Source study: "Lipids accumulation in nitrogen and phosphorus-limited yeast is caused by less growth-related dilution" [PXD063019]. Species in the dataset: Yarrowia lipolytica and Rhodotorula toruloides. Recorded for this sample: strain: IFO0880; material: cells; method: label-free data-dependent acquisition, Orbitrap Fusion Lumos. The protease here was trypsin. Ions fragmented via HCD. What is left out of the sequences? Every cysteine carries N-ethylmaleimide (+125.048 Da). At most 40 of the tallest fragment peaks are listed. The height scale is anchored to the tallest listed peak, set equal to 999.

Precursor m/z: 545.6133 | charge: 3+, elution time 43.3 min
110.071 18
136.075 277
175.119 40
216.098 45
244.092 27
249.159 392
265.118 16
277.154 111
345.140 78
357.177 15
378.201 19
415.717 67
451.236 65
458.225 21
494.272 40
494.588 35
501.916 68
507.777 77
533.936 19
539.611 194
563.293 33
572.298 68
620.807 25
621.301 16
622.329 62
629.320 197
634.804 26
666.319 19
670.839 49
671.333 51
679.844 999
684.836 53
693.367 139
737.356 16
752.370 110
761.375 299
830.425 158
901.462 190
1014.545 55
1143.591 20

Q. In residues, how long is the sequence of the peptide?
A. The peptide is 14 residues long.

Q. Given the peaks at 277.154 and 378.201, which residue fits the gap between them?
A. With a residue mass of 101.048, threonine (T) matches the gap of 101.047.

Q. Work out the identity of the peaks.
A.
175.119,y1 +R
494.272,y4 +GYV
622.329,y5 +Q
693.367,y6 +A
830.425,y7 +H
415.717,y7²⁺
901.462,y8 +A
451.236,y8²⁺
1014.545,y9 +I
507.777,y9²⁺
1143.591,y10 +E
572.298,y10²⁺
629.320,y11²⁺ +N
679.844,y12²⁺ +T
761.375,y13²⁺ +Y
277.154,b2 +LY
378.201,b3 +T
563.293,y10-H2O²⁺
620.807,y11-NH3²⁺
670.839,y12-H2O²⁺
671.333,y12-NH3²⁺
752.370,y13-H2O²⁺
249.159,a2
539.611,precursor-H2O³⁺
216.098,int. TN
244.092,int. NE
265.118,int. YT
345.140,int. TNE
357.177,int. NEI
458.225,int. TNEI
110.071,imm. H
136.075,imm. Y

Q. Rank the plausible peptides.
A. LYTNEIAHAQGYVR (prob. 99%)

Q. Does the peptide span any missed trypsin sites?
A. The peptide contains none.

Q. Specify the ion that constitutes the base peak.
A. mz=679.844; ion=y12²⁺; description=the last 12 residues (TNEIAHAQGYVR), charge 2+

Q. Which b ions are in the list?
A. b2 and b3.

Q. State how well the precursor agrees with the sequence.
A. Taking 545.6144 as the calculated m/z, the error equals -1.9 ppm.